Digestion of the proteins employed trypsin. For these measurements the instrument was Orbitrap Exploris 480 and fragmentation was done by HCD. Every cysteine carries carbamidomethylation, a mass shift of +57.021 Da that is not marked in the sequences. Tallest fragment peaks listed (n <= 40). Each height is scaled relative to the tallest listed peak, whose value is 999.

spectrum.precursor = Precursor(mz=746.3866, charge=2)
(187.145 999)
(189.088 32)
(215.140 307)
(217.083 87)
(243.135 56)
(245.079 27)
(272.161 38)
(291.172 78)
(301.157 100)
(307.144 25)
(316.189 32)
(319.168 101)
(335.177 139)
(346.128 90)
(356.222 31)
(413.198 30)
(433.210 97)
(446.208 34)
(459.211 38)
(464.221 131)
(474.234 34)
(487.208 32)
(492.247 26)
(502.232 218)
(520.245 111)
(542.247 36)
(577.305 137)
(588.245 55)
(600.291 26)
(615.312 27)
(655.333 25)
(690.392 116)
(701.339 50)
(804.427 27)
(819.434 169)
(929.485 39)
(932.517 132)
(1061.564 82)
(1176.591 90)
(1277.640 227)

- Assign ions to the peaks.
  335.177	y3 +GMK
464.221	y4 +E
577.305	y5 +I
690.392	y6 +I
819.434	y7 +E
932.517	y8 +L
1061.564	y9 +E
1176.591	y10 +D
1277.640	y11 +T
215.140	b2 +TL
316.189	b3 +T
446.208	y4-H2O
542.247	b5-H2O
655.333	b6-H2O
187.145	a2
189.088	int TD-CO
217.083	int TD
243.135	int EL
245.079	int DE
346.128	int TDE
356.222	int LEI
459.211	int LTDE
487.208	int DELE

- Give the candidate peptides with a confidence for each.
  1) TLTDELEIIEGMK 99%

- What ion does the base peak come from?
  m/z 187.145 = a2; the first 2 residues (TL), charge 1+, minus CO.

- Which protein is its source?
  Heat shock protein 60 (101741707, A0A8R2AFV9), residues 204 to 216.